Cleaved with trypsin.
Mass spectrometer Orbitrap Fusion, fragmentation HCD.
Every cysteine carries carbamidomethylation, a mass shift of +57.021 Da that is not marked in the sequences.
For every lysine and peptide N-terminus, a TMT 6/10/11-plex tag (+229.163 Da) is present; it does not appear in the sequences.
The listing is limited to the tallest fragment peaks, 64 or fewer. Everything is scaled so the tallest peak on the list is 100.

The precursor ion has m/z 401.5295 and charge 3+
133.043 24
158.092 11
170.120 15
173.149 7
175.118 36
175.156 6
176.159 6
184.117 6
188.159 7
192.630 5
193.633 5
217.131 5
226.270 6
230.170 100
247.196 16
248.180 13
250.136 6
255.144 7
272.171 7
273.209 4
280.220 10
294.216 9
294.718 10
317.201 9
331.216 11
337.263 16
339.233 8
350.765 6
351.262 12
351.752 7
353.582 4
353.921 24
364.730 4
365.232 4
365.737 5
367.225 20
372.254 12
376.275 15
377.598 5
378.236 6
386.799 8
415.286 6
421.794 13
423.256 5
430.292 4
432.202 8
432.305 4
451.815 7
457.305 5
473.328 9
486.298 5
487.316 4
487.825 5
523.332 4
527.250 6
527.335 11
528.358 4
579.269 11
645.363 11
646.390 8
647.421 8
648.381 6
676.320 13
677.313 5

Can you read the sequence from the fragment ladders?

The neutral mass is 1201.567 Da for the 3+ precursor at m/z 401.5295.

y ions read from the C-terminal end; the starting point is water plus a proton (19.018):
y1 175.118: +156.100 = R
y2 272.171: +97.053 = P
y3 432.202: +160.031 = C(+57.02)
y4 579.269: +147.067 = F
y5 676.320: +97.051 = P
Whole peptide (MH+) minus the last y ion: 526.25 = maybe C(+57.02) + H, after taking off the terminal +229.16; order not shown

From these steps alone: (526.25 Da)PFCPR.

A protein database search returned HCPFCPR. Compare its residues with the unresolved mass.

Gap 526.25 -> [+229.1629]-HC[+57.0215] (526.252)
The peptide's calculated mass is 1201.569 Da.

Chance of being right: 0.99
Ions assigned: 230.170 -> tag ion, 175.118 -> y(1), 133.043 -> imm. C(cam), 367.225 -> b(1), 676.320 -> y(5), 579.269 -> y(4), 158.092 -> y(1)-NH3, 339.233 -> a(1), 432.202 -> y(3), 255.144 -> y(2)-NH3, 272.171 -> y(2), 184.117 -> b(1)²⁺